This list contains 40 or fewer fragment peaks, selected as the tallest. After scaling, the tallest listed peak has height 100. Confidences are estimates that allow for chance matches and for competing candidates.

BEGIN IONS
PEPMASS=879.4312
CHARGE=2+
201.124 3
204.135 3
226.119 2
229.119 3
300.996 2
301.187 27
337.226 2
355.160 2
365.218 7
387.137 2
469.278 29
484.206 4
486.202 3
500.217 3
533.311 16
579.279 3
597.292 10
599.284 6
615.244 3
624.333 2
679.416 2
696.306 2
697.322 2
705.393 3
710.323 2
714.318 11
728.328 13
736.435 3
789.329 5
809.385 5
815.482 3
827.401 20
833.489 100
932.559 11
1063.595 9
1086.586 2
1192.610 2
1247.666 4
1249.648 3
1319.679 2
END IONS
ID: LDLS(ph)GEMVPGPLPAPGK
Reliability: 99%
Modifications: phosphorylation on S4 | Formula: C75H125N18O26PS | Calculated mass: 1756.8471 Da | Mass error: +0.4 ppm | Matched intensity: 76% | Organism: Homo sapiens | Measured neutral mass: 1756.848 Da | Residues the ladder does not order: L1-D2, L3-E6, P11-L12, P13-A14, G16-K17
Matched peaks:
m/z 204.135: y2
m/z 301.187: y3
m/z 469.278: y5
m/z 679.416: y7
m/z 736.435: y8
m/z 833.489: y9
m/z 932.559: y10
m/z 1063.595: y11
m/z 229.119: b2
m/z 597.292: b6-98
m/z 728.328: b7-98
m/z 827.401: b8-98
m/z 201.124: a2
m/z 226.119: internal APG
m/z 365.218: internal PGPL
m/z 533.311: internal PGPLPA

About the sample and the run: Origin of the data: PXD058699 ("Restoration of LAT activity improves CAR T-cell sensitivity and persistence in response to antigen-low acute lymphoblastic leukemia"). The sample is from Homo sapiens. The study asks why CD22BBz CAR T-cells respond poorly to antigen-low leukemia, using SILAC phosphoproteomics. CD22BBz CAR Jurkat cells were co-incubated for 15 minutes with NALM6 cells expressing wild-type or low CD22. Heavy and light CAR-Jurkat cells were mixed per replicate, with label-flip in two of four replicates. Digest: trypsin. Data were collected on Q Exactive HF-X. Charge deconvolution was applied to those fragments whose charge was readable.